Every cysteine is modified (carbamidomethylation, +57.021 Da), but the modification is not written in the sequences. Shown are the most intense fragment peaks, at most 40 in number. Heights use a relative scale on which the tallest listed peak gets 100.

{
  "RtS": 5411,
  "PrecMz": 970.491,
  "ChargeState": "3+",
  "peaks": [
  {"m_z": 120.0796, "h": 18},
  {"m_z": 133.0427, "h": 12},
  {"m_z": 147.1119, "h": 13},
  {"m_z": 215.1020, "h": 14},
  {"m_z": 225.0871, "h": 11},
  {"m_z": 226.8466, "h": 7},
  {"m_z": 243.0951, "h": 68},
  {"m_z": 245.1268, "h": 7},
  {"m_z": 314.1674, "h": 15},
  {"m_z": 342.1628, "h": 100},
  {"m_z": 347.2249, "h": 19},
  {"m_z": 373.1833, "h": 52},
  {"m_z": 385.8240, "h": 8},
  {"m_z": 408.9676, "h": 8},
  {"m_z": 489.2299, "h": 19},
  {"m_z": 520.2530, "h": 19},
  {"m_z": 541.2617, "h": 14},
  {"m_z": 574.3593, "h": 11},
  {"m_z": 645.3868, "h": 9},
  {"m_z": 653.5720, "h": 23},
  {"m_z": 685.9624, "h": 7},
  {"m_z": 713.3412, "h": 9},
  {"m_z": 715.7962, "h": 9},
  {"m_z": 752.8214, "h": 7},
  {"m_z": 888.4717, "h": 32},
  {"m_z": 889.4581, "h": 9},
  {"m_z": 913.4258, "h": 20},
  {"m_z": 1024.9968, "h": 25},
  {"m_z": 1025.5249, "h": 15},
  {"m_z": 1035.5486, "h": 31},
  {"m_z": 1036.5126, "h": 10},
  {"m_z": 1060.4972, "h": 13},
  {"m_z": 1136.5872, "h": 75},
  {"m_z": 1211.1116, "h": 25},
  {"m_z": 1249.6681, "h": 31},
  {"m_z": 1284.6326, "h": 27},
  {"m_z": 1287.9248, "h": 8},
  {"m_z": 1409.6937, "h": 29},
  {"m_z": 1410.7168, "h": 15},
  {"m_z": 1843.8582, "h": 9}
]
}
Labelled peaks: 120.0796 [imm(F)]; 133.0427 [imm(C(cam))]; 147.1119 [y1]; 215.1020 [a2]; 225.0871 [b2-18]; 243.0951 [b2]; 245.1268 [FP internal]; 314.1674 [a3]; 342.1628 [b3]; 347.2249 [y3]; 373.1833 [PFQ internal]; 489.2299 [b4]; 520.2530 [FPFQ internal]; 645.3868 [y6]; 888.4717 [y8]; 1035.5486 [y9]; 1136.5872 [y10]; 1211.1116 [y22^2]; 1249.6681 [y11]; 1284.6326 [y23^2]; 1409.6937 [y12]
Proposed peptide: (ac)-EAVFPFQPGSVAEVCITFDQANLTVK [90%]
Calculated mass: 2908.4317 Da | Intensity explained: 73% | Cleavages seen: 11 of 25 | Protein match: Galectin-1 (LGALS1, P09382) | Protein positions: 75-100 | Taxon: Homo sapiens | Measured neutral mass: 2908.451 Da | Order not shown by the fragments: E1-A2, P5-V14, D19-Q20, A21-L23, T24-V25

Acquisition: Sample organism: Homo sapiens. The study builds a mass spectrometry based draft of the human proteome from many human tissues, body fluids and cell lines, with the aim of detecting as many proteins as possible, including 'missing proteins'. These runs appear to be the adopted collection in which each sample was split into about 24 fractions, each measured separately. The digest was prepared with trypsin. Frag. method: HCD.